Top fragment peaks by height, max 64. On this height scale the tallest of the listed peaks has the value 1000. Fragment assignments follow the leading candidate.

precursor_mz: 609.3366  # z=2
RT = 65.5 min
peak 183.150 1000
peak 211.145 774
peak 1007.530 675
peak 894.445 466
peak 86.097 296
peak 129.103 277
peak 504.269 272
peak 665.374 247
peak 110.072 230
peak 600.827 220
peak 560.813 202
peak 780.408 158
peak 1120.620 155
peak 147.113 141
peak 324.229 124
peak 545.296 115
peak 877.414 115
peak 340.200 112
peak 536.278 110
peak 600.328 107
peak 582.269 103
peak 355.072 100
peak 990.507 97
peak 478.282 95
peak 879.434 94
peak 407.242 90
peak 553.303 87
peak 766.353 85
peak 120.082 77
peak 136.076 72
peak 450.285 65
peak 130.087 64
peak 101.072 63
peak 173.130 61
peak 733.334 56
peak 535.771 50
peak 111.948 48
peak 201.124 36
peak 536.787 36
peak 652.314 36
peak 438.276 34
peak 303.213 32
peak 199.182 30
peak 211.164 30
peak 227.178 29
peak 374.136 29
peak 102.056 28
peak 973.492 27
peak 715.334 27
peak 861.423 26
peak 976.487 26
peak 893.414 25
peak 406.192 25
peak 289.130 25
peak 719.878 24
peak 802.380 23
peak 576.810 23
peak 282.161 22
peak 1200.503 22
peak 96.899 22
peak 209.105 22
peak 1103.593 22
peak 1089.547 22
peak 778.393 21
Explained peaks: y1 +K 147.113, y2 +R 303.213, y3 +F 450.285, y5 +SQ 665.374, y6 +D 780.408, y7 +N 894.445, y8 +L 1007.530, y8++ 504.269, y9 +L 1120.620, y9++ 560.813, b2 +PL 211.145, b3 +L 324.229, b4 +N 438.276, b5 +D 553.303, b9++ 536.278, y1-H2O 129.103, y1-NH3 130.087, y7-NH3 877.414, y8-NH3 990.507, y9-NH3 1103.593, a2 183.150, prec-H2O++ 600.328, prec-NH3++ 600.827, int(LL-CO) 199.182, int(LL) 227.178, imm(L/I) 86.097, imm(Q) 101.072, imm(F) 120.082
Hits: {"PLLNDSQFRK": 0.99}
Molecular formula: C54H88N16O16 | Error: +1.8 ppm | Share of listed intensity explained: 76% | Backbone bonds with an ion: 8 of 9 | Measured neutral mass: 1216.659 Da

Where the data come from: The sample was sourced from Mus musculus. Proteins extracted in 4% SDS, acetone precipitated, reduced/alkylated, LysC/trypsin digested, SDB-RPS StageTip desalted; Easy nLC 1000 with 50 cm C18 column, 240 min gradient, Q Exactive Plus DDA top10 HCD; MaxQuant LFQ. Sample conditions: material: primary hepatocytes; genotype: liver-specific Cluh knockout. The protein sample was treated with trypsin for digestion. Fragmentation by HCD.